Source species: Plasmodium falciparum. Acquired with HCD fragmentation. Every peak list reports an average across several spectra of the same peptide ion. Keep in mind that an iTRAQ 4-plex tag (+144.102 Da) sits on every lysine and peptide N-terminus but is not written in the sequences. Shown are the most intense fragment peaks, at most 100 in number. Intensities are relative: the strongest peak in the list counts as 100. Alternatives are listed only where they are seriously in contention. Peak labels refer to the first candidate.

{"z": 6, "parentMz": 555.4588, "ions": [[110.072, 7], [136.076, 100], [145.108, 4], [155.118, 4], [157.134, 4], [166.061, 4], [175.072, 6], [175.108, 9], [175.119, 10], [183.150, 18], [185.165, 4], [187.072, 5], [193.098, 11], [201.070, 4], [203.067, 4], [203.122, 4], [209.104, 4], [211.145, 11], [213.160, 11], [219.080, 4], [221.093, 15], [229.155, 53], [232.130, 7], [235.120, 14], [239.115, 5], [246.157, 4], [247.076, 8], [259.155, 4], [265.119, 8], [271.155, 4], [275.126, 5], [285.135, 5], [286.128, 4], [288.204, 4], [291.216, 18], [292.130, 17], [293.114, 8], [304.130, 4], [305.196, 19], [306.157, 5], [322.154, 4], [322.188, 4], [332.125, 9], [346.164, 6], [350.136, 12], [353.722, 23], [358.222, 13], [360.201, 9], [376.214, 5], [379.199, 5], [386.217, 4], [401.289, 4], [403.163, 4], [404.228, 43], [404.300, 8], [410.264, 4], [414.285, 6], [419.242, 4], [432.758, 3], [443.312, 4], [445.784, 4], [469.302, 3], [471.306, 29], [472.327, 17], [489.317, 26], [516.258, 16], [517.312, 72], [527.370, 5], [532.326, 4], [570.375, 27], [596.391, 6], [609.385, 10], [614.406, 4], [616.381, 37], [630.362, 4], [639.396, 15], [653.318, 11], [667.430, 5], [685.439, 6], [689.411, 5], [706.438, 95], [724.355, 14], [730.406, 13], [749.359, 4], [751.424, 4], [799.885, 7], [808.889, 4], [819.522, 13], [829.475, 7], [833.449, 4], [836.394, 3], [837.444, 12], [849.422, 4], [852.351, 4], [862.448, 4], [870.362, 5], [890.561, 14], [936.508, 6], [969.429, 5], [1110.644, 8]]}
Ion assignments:
175.119 → y1
288.204 → y2
401.289 → y3
472.327 → y4
609.385 → y5
305.196 → y5++
706.438 → y6
353.722 → y6++
819.522 → y7
410.264 → y7++
890.561 → y8
445.784 → y8++
1110.644 → y10
246.157 → b1
404.228 → b3
517.312 → b4
616.381 → b5
862.448 → b7
808.889 → b15++
689.411 → y6-NH3
386.217 → b3-H2O
749.359 → b14-H2O++
799.885 → b15-H2O++
849.422 → b16-H2O++
489.317 → a4
175.072 → internal-DS-CO
183.150 → internal-PI-CO
185.165 → internal-IV-CO
187.072 → internal-EG
193.098 → internal-GY-CO
203.067 → internal-DS
209.104 → internal-HA
211.145 → internal-PI
213.160 → internal-IV
219.080 → internal-MD-CO
221.093 → internal-GY
235.120 → internal-PH
239.115 → internal-TH
247.076 → internal-MD
265.119 → internal-YE-CO
292.130 → internal-GYA
293.114 → internal-YE
306.157 → internal-PHA
322.188 → internal-HAI
332.125 → internal-YEG-H2O
350.136 → internal-YEG
419.242 → internal-ALPH
532.326 → internal-PHAIL
110.072 → imm H
136.076 → imm Y
145.108 → intact tag
Suggested sequence: TTGIVMDSGDGVTHTVPIYEGYALPHAILR 0.99
PTMs: only the fixed ones
Molecular formula: C146[13C]3H235N38[15N]O45S